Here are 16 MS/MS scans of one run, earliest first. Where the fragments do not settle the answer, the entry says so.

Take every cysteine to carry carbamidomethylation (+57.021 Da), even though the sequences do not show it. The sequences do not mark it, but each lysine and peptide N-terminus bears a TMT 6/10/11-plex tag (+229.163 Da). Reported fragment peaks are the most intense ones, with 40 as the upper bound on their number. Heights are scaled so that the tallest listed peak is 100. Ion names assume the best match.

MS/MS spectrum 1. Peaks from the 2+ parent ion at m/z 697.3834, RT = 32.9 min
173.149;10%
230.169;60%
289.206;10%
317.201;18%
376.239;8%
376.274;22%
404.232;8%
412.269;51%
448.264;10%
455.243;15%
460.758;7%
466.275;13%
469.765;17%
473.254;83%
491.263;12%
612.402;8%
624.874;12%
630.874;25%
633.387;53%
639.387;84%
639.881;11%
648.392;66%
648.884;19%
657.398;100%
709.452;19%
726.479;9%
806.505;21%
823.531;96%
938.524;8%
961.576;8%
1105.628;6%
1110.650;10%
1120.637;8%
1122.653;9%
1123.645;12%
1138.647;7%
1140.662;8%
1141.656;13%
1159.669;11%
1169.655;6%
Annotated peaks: y1+ +K 376.274; y4+ +PPR 726.479; y5+ +P 823.531; y5++ 412.269; b1+ +S 317.201; b2+ +S 404.232; y3-NH3+ 612.402; y4-NH3+ 709.452; y5-NH3+ 806.505; b3-H3PO4+ 473.254; b7-H3PO4++ 460.758; a1+ 289.206; a2+ 376.239; parent-H3PO4++ 648.392; int PPPR 448.264; intact tag 230.169
Best candidate: SSS(ph)PPPRK - 0.99
Precursor mass error: -0.7 ppm | Intensity explained: 51% | Cleavages seen: 5 of 7 | Protein match: Thyroid hormone receptor-associated protein 3 (THRAP3, Q9Y2W1)

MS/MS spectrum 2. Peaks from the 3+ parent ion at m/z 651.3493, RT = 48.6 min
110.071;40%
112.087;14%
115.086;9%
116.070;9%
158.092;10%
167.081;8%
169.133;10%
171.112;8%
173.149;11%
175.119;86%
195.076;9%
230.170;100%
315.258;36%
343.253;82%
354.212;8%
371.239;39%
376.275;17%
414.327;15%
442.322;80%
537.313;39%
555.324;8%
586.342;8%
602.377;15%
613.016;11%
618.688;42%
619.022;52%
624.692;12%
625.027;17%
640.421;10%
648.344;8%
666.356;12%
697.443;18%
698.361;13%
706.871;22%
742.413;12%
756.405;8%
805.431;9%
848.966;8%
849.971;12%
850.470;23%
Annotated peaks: y1+ +R 175.119; y3+ +PV 371.239; b1+ +L 343.253; b2+ +V 442.322; b4+ +PT 640.421; b5+ +G 697.443; y1-NH3+ 158.092; y3-NH3+ 354.212; y5-H3PO4+ 537.313; y6-H3PO4+ 666.356; y13-H3PO4++ 706.871; y14-H3PO4++ 756.405; b9-NH3++ 586.342; b12-H3PO4++ 742.413; a1+ 315.258; a2+ 414.327; parent-H3PO4+++ 618.688; Imm-H 110.071; Imm-R-NH3 112.087; intact tag 230.170; parent-H3PO4+++ M+1 619.022
Best candidate: LVPTGPTHREPS(ph)PVR - 0.98
Precursor mass error: +0.9 ppm | Intensity explained: 77% | Cleavages seen: 6 of 14 | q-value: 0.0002 | Protein match: Palmitoyltransferase ZDHHC5 (ZDHHC5, Q9C0B5)

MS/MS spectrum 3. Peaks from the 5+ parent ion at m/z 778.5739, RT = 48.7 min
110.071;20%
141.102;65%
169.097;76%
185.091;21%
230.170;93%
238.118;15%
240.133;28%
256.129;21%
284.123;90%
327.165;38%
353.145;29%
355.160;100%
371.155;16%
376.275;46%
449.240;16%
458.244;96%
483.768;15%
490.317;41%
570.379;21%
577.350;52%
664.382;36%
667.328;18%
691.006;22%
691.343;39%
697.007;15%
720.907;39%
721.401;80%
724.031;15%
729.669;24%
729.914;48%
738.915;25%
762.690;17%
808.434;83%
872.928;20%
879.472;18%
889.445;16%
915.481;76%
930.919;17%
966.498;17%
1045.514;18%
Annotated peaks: y1+ +K 376.275; y2+ +N 490.317; y3+ +S 577.350; y4+ +S 664.382; y5+ +G 721.401; y6+ +S 808.434; y7+ +A 879.472; y8+ +S 966.498; b17++ 930.919; b21+++ 729.669; b22+++ +V 762.690; b8-H3PO4+ 915.481; b8-H3PO4++ 458.244; int PA-CO 141.102; int PA 169.097; int PS 185.091; int PSA-H2O 238.118; int PAA 240.133; int PSA 256.129; int ADP 284.123; int PSAA 327.165; int PAAD 355.160; int PADS 371.155; Imm-H 110.071; intact tag 230.170
Best candidate: RAGSSASS(ph)PPSASSSPHPSAAVPAADPADSASGSSNK - 0.70; or RAGSSAS(ph)SPPSASSSPHPSAAVPAADPADSASGSSNK - 0.10

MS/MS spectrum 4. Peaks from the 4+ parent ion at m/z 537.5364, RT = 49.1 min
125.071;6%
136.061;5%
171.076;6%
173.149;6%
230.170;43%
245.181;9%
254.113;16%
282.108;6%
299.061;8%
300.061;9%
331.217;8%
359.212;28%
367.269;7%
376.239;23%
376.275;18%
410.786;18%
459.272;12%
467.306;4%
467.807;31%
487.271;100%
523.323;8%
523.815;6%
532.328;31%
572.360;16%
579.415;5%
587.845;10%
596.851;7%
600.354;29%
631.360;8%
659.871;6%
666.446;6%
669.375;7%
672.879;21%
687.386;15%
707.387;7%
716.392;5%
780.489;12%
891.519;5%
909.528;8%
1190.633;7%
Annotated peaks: y1+ +K 376.275; y2++ +K 367.269; y2+++ 245.181; y3++ +S 410.786; y4++ +N 467.807; y5++ +E 532.328; y6++ +E 596.851; b1+ +E 359.212; b2+ +Q 487.271; b3+ +L 600.354; b4+ +S 687.386; y5-H2O++ 523.323; y5-NH3++ 523.815; y6-H2O++ 587.845; y7-H3PO4++ 631.360; b4-H2O+ 669.375; a1+ 331.217; a2+ 459.272; a3+ 572.360; intact tag 230.170
Best candidate: EQLSTS(ph)EENSKK - 0.95
Precursor mass error: +1.8 ppm | Intensity explained: 71% | Cleavages seen: 10 of 11 | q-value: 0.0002 | Protein match: Alpha-S2-casein (CSN1S2, P02663)

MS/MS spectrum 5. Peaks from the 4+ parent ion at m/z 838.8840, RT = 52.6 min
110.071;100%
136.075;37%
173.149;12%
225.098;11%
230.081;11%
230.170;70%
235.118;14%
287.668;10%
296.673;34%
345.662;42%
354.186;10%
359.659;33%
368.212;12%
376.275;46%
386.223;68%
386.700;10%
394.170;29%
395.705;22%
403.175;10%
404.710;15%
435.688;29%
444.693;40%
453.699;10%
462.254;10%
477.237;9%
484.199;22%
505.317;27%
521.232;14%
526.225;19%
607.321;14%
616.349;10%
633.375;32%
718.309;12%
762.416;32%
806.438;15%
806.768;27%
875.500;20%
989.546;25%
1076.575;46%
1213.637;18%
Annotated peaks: y1+ +K 376.275; y2+ +E 505.317; y3+ +Q 633.375; y4+ +E 762.416; y5+ +L 875.500; y6+ +N 989.546; y7+ +S 1076.575; y8+ +H 1213.637; y8++ 607.321; b2+ +SS(ph) 484.199; b4+ +PH 718.309; b4++ 359.659; b5++ +S 403.175; b6++ +T 453.699; y3-NH3+ 616.349; b2-H3PO4+ 386.223; b5-H3PO4++ 354.186; b5-H2O++ 394.170; b6-H3PO4++ 404.710; b6-H2O++ 444.693; b7-H2O++ 526.225; int HS 225.098; int PH 235.118; Imm-H 110.071; Imm-Y 136.075; intact tag 230.170
Best candidate: SS(ph)PHSTYYM(ox)GQSSSGGSIHSNLEQEK - 0.55; or S(ph)SPHSTYYM(ox)GQSSSGGSIHSNLEQEK - 0.35
Protein match: Kinase D-interacting substrate of 220 kDa (KIDINS220, Q9ULH0)

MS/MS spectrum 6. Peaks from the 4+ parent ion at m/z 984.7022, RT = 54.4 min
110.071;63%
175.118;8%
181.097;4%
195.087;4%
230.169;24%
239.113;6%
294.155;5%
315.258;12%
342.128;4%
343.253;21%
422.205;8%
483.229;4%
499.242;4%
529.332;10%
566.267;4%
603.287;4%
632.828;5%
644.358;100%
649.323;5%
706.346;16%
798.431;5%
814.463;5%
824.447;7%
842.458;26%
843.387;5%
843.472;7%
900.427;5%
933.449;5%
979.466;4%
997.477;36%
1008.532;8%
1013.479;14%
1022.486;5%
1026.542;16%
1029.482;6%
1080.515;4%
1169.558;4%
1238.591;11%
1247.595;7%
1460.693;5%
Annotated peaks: y1+ +R 175.118; y7+ 649.323; y8+ +G 706.346; y9++ +H 422.205; y10+ +G 900.427; y11+ +P 997.477; y11++ 499.242; y13+ +AT 1169.558; y16+ +PGH 1460.693; b1+ +I 343.253; b2+ +W 529.332; b3+ +D 644.358; b5+ +PT 842.458; b7+ +PS 1026.542; b9++ +HT 632.828; y11-H2O+ 979.466; y12-H2O+ 1080.515; y22-H3PO4++ 1013.479; b5-H2O+ 824.447; b7-H2O+ 1008.532; a1+ 315.258; a5+ 814.463; int GH 195.087; int HT 239.113; int PGRGD 483.229; Imm-H 110.071; intact tag 230.169
Best candidate: IWDPTPSHTPAGAAT(ph)PGRGDT(ph)PGHATPGHGGATSSAR - 0.40; or IWDPTPSHT(ph)PAGAATPGRGDT(ph)PGHATPGHGGATSSAR - 0.20; or IWDPTPSHT(ph)PAGAAT(ph)PGRGDTPGHATPGHGGATSSAR - 0.15; or IWDPTPSHTPAGAAT(ph)PGRGDTPGHAT(ph)PGHGGATSSAR - 0.05
Protein match: Splicing factor 3B subunit 1 (SF3B1, O75533)

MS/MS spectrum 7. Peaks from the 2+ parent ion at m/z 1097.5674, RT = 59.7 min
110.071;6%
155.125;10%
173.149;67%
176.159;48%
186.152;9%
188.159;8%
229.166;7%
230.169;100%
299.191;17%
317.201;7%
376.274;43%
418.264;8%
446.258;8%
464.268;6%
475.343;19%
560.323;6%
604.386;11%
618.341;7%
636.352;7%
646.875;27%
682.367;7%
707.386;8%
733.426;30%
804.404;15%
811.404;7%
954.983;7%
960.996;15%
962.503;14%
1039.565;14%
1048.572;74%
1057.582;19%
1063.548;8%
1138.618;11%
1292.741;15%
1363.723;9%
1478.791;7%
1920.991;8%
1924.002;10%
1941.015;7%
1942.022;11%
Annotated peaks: y1+ +K 376.274; y2+ +V 475.343; y3+ +E 604.386; y4+ +E 733.426; y7+ +SKD 1292.741; y7++ 646.875; y9+ +AD 1478.791; b1+ +S 317.201; b2+ +F 464.268; b2-H2O+ 446.258; b4-H3PO4+ 618.341; b6-H3PO4+ 804.404; b9-H3PO4+ 1363.723; b9-H3PO4++ 682.367; b11-H3PO4++ 811.404; parent-H3PO4++ 1048.572; int DSK 560.323; intact tag 230.169
Best candidate: SFT(ph)AADSKDEEVK - 0.85; or S(ph)FTAADSKDEEVK - 0.10
Precursor mass error: +1.3 ppm | Intensity explained: 55% | Cleavages seen: 8 of 12 | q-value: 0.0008 | Protein match: Solute carrier family 66 member 2 (SLC66A2, Q8N2U9)

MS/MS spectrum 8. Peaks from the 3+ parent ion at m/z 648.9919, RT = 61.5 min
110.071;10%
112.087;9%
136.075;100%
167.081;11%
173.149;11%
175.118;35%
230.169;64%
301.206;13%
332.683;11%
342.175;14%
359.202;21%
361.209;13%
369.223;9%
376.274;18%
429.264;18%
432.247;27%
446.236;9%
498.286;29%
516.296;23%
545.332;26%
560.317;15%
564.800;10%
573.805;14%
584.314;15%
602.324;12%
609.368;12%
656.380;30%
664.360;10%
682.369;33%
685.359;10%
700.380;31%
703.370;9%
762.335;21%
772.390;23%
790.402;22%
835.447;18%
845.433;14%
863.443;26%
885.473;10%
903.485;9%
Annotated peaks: y1+ +R 175.118; y3+ +PS 359.202; y4+ +S 446.236; y6+ +GV 602.324; y7+ +T 703.370; b1+ +A 301.206; b2+ +Q 429.264; b3+ +S 516.296; b5+ +PS 700.380; b6+ +Y 863.443; y3-NH3+ 342.175; y6-H2O+ 584.314; y7-H2O+ 685.359; y8-H3PO4+ 772.390; y9-H3PO4+ 885.473; b3-H2O+ 498.286; b5-H2O+ 682.369; b6-H2O+ 845.433; a6+ 835.447; Imm-R-NH3 112.087; Imm-Y 136.075; intact tag 230.169
Best candidate: AQSPSYVIS(ph)TGVSPSR - 0.75; or AQSPSYVIST(ph)GVSPSR - 0.10; or AQSPS(ph)YVISTGVSPSR - 0.05
Protein match: Plakophilin-4 (PKP4, Q99569)

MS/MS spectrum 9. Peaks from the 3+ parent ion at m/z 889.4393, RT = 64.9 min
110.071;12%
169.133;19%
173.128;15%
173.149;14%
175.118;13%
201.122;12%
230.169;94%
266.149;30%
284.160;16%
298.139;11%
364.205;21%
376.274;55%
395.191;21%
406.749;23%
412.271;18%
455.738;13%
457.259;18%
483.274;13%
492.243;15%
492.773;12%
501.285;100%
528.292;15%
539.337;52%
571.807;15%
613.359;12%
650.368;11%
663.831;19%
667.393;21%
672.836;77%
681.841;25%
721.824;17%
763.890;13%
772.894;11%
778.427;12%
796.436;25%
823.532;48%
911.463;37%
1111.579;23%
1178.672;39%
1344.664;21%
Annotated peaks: y1+ +K 376.274; y2+ +Y 539.337; y3+ +Q 667.393; y4+ +E 796.436; y5+ +D 911.463; y7+ +SL 1111.579; b12++ 721.824; y3-NH3+ 650.368; y4-H2O+ 778.427; b4-H3PO4+ 613.359; b5-H3PO4++ 364.205; b8-H3PO4++ 492.773; b9-H3PO4++ 528.292; b10-H3PO4++ 571.807; b12-H3PO4+ 1344.664; b12-H3PO4++ 672.836; b14-H3PO4++ 772.894; int IS-CO 173.128; int IS 201.122; intact tag 230.169
Best candidate: RTGS(ph)NISGASSDISLDEQYK - 0.65; or RT(ph)GSNISGASSDISLDEQYK - 0.25; or RTGSNIS(ph)GASSDISLDEQYK - 0.05
Protein match: Oxysterol-binding protein 1 (OSBP, P22059)

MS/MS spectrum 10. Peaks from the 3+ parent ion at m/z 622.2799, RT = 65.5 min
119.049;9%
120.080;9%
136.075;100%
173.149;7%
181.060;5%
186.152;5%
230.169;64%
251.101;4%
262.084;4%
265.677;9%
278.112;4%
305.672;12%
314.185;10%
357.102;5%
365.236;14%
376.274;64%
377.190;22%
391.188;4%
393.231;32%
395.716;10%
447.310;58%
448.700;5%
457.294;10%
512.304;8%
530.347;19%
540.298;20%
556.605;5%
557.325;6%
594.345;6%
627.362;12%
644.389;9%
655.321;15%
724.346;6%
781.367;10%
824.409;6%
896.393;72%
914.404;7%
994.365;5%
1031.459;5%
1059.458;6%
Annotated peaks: y1+ +K 376.274; y2+ +A 447.310; y3+ +M(ox) 594.345; b1+ +Y 393.231; b2+ +F 540.298; b3+ +D 655.321; b6+ +S(ph)GD 994.365; y3-CH4SO+ 530.347; y4-CH4SO+ 644.389; b4-H3PO4+ 724.346; b5-H3PO4+ 781.367; b6-H3PO4+ 896.393; b7-H3PO4+ 1059.458; a1+ 365.236; a2+ 512.304; int NM(ox) 262.084; int YN 278.112; Imm-F 120.080; Imm-Y 136.075; intact tag 230.169
Best candidate: YFDS(ph)GDYNM(ox)AK - 0.99
Precursor mass error: +1.2 ppm | Intensity explained: 77% | Cleavages seen: 7 of 10

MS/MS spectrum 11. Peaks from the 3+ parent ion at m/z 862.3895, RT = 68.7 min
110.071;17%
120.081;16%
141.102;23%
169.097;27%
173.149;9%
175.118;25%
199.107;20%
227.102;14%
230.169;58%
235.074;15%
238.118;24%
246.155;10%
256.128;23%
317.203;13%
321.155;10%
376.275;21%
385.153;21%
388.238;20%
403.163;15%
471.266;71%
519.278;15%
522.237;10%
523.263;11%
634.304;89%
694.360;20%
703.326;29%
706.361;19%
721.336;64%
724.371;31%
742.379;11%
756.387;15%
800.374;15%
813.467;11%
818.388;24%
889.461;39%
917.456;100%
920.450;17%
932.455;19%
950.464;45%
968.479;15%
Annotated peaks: y1+ +R 175.118; y2+ +A 246.155; y5+ +PGA 471.266; b1+ +S 317.203; b2+ +A 388.238; b3+ +M 519.278; b4+ +D 634.304; b5+ +S 721.336; b6+ +P 818.388; b7+ +V 917.456; y8-H3PO4+ 724.371; y8-NH3++ 403.163; y10-H3PO4+ 950.464; b5-H2O+ 703.326; b6-H2O+ 800.374; a7+ 889.461; int PA-CO 141.102; int PA 169.097; int PE-CO 199.107; int PE 227.102; int SM(ox) 235.074; int PAS-H2O 238.118; int PAS 256.128; Imm-F 120.081; intact tag 230.169
Best candidate: SAMDSPVPASM(ox)FAPEPSS(ph)PGAAR - 0.70; or SAMDSPVPASM(ox)FAPEPS(ph)SPGAAR - 0.15; or SAMDSPVPAS(ph)M(ox)FAPEPSSPGAAR - 0.10
Protein match: GTP-binding protein 1 (GTPBP1, O00178)

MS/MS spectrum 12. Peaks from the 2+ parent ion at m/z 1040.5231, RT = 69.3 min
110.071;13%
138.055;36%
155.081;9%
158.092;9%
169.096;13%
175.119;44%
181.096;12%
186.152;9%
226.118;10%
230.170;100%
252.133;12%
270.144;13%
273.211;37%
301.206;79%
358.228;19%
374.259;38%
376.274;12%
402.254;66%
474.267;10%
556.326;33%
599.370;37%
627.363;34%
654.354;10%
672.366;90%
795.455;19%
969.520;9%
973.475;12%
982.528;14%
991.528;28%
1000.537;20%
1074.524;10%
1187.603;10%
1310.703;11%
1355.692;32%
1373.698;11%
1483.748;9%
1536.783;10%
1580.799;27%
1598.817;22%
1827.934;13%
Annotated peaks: y1+ +R 175.119; y4+ +AVE 474.267; y6+ +PT 672.366; b1+ +A 301.206; b2+ +T 402.254; b4+ +PG 556.326; b5+ +A 627.363; b7+ +PA 795.455; y1-NH3+ 158.092; y6-H2O+ 654.354; y9-H3PO4+ 973.475; y10-H3PO4+ 1074.524; y11-H3PO4+ 1187.603; y13-H3PO4+ 1355.692; y15-H3PO4+ 1483.748; y16-H3PO4+ 1580.799; b12-H3PO4+ 1310.703; a1+ 273.211; a2+ 374.259; a5+ 599.370; parent-H3PO4++ 991.528; int PG 155.081; int AP 169.096; int PGA 226.118; int PTA-H2O 252.133; int PTA 270.144; intact tag 230.170
Best candidate: ATPGAPALTSMT(ph)PTAVER - 0.85; or ATPGAPALTS(ph)MTPTAVER - 0.10
Precursor mass error: +2.0 ppm | Intensity explained: 80% | Cleavages seen: 8 of 17 | Protein match: Protein HIRA (HIRA, P54198)

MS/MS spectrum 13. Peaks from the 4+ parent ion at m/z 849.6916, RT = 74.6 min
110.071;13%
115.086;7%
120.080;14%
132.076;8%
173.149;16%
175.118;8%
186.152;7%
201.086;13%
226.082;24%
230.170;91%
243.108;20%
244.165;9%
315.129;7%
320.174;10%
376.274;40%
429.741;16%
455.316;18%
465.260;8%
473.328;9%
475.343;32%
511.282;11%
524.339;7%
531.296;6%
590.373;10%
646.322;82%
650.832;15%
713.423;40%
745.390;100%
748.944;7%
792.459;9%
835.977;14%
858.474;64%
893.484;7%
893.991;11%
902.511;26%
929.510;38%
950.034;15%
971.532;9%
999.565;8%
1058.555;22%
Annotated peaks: y1+ +K 376.274; y2+ +V 475.343; y3+ +D 590.373; y6+ +PSQ 902.511; b3+ +TEA 531.296; b4+ +D 646.322; b5+ +V 745.390; b6+ +L 858.474; b7+ +A 929.510; b8+ +E 1058.555; y7-H3PO4+ 971.532; y9-H3PO4++ 713.423; y10-H3PO4++ 748.944; y11-H3PO4++ 792.459; y12-H3PO4++ 835.977; y13-H3PO4++ 893.484; y14-H3PO4++ 950.034; y15-H3PO4++ 999.565; int EA 201.086; int NQ 243.108; int AEN 315.129; int PK 455.316; intact tag 230.170; y13-H3PO4++ M+1 893.991
Best candidate: TEADVLAENQVLDSSAPKS(ph)PSQDVK - 0.98
Precursor mass error: -3.1 ppm | Intensity explained: 79% | Cleavages seen: 10 of 24 | Protein match: FMR1-interacting protein NUFIP1 (NUFIP1, Q9UHK0)

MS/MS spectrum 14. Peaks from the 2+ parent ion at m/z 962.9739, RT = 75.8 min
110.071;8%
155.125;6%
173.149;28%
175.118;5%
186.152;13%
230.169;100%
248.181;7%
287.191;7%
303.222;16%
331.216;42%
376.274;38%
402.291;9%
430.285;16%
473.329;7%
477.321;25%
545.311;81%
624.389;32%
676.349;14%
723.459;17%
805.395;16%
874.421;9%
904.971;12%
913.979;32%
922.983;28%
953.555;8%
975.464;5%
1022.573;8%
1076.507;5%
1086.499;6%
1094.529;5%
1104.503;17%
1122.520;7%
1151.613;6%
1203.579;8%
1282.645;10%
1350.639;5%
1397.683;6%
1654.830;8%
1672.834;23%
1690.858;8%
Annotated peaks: y1+ +K 376.274; y2+ +T 477.321; y3+ +F 624.389; y4+ +V 723.459; y6+ +TE 953.555; b1+ +T 331.216; b2+ +V 430.285; b3+ +D 545.311; b4+ +M 676.349; b5+ +E 805.395; y7-H3PO4+ 1022.573; y8-H3PO4+ 1151.613; y9-H3PO4+ 1282.645; y10-H3PO4+ 1397.683; b6-H3PO4+ 874.421; b7-H3PO4+ 975.464; b8-H3PO4+ 1104.503; b9-H3PO4+ 1203.579; b10-H3PO4+ 1350.639; a1+ 303.222; a2+ 402.291; parent-H3PO4++ 913.979; intact tag 230.169
Best candidate: TVDMES(ph)TEVFTK - 0.90; or TVDMEST(ph)EVFTK - 0.05
Precursor mass error: +1.4 ppm | Intensity explained: 74% | Cleavages seen: 10 of 11 | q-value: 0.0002 | Protein match: Alpha-S2-casein (CSN1S2, P02663)

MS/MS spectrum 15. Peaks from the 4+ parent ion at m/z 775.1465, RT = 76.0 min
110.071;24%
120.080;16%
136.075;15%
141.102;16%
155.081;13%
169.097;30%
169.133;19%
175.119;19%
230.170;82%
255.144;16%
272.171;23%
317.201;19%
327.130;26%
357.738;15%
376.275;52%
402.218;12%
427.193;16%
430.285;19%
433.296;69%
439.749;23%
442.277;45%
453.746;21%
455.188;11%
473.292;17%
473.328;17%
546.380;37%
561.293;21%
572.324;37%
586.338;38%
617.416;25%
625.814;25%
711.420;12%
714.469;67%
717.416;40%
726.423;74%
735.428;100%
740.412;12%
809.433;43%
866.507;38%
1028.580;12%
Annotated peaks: y1+ +K 376.275; y2+ +G 433.296; y3+ +L 546.380; y4+ +A 617.416; y5+ +P 714.469; y5++ 357.738; b2+ +GD 402.218; b4+ +LG 572.324; b6+ +PA 740.412; b7-H3PO4+ 809.433; int PGGD 327.130; int PGGDGA 455.188; intact tag 230.170
Best candidate: GDLGPAS(ph)PSQELGSQPVPGGDGAPALGK - 0.90
Precursor mass error: +1.1 ppm | Intensity explained: 40% | Cleavages seen: 8 of 27 | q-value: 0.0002 | Protein match: Taperin (TPRN, Q4KMQ1)

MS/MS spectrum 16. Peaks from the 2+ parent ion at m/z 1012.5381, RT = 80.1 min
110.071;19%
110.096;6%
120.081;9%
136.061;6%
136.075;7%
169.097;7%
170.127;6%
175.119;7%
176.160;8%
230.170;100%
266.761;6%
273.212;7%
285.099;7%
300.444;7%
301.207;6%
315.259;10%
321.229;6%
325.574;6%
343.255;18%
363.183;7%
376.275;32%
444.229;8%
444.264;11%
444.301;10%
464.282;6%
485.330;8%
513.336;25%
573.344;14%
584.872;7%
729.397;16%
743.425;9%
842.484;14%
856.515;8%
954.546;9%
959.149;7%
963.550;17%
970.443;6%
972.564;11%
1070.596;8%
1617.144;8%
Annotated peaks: y1+ +K 376.275; y2+ +H 513.336; y4+ +TE 743.425; y5+ +I 856.515; b1+ +I 343.255; b2+ +T 444.301; b3+ +E 573.344; b5-H3PO4+ 729.397; b6-H3PO4+ 842.484; b8-H3PO4+ 1070.596; a1+ 315.259; parent-H3PO4++ 963.550; Imm-H 110.071; intact tag 230.170
Best candidate: ITESS(ph)LVEITEHK - 0.65; or ITES(ph)SLVEITEHK - 0.30
Protein match: Protein SCAF11 (SCAF11, Q99590)

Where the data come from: The material is from Homo sapiens. Enzyme: trypsin. The experiment used Q Exactive as its mass spectrometer.